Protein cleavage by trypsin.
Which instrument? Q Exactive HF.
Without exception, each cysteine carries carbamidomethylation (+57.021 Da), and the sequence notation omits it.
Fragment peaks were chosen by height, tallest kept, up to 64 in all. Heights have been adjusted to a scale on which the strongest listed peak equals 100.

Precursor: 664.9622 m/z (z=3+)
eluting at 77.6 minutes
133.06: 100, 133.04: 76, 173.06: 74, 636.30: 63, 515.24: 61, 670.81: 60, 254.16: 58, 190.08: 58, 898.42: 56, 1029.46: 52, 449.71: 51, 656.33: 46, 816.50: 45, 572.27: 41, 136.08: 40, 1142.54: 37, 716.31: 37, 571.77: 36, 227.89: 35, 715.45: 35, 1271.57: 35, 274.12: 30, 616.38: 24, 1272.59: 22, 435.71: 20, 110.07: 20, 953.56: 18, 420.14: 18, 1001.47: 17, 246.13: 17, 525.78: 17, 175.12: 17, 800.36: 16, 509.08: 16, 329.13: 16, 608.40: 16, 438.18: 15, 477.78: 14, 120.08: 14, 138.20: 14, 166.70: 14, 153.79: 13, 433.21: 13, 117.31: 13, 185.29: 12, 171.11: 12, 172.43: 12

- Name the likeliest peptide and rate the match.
  RPHETGGYMLECVCLGN [0.99]

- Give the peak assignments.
  imm(H): 110.07
imm(C(cam)): 133.04
y1: 133.06
imm(Y): 136.08
internal-LG: 171.11
y2-NH3: 173.06
y2: 190.08
b2: 254.16
b8^2: 449.71
b9^2: 515.24
b10^2: 571.77
b10^2+i: 572.27
b11^2: 636.30
b12^2: 716.31
b8: 898.42
b9: 1029.46
b10: 1142.54
b11: 1271.57